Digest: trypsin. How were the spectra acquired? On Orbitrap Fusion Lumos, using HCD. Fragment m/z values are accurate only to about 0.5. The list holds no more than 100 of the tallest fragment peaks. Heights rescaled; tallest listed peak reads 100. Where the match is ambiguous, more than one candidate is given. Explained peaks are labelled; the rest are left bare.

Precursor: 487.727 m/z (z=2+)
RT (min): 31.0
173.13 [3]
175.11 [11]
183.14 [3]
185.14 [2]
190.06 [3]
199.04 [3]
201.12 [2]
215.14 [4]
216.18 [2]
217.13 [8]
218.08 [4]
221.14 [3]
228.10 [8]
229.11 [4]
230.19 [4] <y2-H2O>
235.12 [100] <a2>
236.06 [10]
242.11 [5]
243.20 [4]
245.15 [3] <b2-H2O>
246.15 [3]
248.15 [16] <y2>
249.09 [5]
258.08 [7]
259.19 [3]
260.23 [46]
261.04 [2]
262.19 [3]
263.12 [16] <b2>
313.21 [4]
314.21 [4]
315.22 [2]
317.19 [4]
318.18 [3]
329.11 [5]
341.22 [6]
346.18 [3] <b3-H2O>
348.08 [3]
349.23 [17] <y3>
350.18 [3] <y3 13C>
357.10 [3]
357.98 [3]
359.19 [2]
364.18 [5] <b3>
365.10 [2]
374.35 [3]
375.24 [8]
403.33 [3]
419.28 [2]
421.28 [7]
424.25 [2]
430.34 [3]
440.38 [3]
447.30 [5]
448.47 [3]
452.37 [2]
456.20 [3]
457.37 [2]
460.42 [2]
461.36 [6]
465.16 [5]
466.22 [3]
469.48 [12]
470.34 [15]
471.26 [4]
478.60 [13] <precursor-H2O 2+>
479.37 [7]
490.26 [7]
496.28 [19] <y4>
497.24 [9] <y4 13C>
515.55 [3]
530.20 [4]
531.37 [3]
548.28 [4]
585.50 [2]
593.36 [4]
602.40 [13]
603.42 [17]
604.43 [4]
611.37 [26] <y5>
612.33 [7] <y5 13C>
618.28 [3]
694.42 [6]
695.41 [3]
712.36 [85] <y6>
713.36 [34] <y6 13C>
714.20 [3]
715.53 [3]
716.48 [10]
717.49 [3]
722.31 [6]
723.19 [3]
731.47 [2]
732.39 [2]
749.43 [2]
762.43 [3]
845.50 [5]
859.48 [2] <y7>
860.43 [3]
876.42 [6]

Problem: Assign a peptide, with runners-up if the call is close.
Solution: DFTDFTTK
Reliability: 0.99
Not ruled out: -

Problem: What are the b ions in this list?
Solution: b2 and b3.